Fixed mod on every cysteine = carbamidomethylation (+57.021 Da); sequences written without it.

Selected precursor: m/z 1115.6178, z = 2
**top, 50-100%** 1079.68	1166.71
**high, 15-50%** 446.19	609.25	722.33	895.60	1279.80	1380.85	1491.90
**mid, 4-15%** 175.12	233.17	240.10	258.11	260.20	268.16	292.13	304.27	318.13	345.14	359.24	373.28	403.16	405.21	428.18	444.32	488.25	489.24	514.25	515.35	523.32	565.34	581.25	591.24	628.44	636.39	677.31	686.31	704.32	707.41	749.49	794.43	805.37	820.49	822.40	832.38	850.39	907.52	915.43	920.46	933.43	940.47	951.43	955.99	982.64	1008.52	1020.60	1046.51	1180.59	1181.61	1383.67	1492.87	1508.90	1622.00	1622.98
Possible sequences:
1) TSEQYLQTISPSPGLLAALLK (high)
Modified residues: none | Elemental formula: C101H168N24O32 | Precursor error: -2.1 ppm | Share of listed intensity explained: 73% | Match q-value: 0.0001 | Order not shown by the fragments: T1-E3, P13-L15, L20-K21
What each peak is:
* 240.10 = int. EQ-H2O
* 258.11 = int. EQ
* 260.20 = y2
* 268.16 = int. PGL
* 292.13 = int. QY
* 318.13 = b3
* 345.14 = int. SEQ
* 373.28 = y3
* 405.21 = int. QYL
* 428.18 = b4-H2O
* 444.32 = y4
* 446.19 = b4
* 515.35 = y5
* 523.32 = int. PGLLAA
* 565.34 = int. PSPGLL
* 581.25 = a5
* 591.24 = b5-H2O
* 609.25 = b5
* 628.44 = y6
* 704.32 = b6-H2O
* 722.33 = b6
* 822.40 = a7
* 832.38 = b7-H2O
* 850.39 = b7
* 895.60 = y9
* 933.43 = b8-H2O
* 951.43 = b8
* 982.64 = y10
* 1046.51 = b9-H2O
* 1079.68 = y11
* 1166.71 = y12
* 1279.80 = y13
* 1380.85 = y14
* 1491.90 = y15-NH3
* 1508.90 = y15
* 1622.00 = y16

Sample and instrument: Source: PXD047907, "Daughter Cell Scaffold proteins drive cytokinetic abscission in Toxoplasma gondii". The sample was taken from Toxoplasma gondii GT1. Experimental condition: material: tachyzoites. For digestion, trypsin was used. Recorded on Q Exactive.